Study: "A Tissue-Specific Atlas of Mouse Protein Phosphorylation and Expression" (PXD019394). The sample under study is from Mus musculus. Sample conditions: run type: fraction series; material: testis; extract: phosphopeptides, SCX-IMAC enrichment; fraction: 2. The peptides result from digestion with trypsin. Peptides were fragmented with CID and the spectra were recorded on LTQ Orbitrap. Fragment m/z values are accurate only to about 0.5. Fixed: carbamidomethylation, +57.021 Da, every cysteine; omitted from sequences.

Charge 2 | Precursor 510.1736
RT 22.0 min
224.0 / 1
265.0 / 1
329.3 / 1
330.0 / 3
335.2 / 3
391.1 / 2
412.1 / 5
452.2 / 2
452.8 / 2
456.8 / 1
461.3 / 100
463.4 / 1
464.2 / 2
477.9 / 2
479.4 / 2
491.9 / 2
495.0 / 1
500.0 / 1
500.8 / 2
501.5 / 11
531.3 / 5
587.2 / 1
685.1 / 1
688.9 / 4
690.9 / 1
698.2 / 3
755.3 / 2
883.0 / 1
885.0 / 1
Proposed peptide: S(+79.97)PGS(+79.97)PVCR, 0.99
Molecular formula: C34H60N12O18P2S | Mass error: -1.8 ppm | Share of listed intensity explained: 76% | Backbone bonds with an ion: 3 of 7 | Source protein: Glucocorticoid-induced transcript 1 protein (Glcci1, Q8K3I9) | Position in protein: 136-143
Peak annotations:
b3-98: 224.0
y2: 335.2
b4-98: 391.1
prec-98(2+): 461.3
prec-18(2+): 501.5
y4: 531.3
b6-98: 587.2
y5: 698.2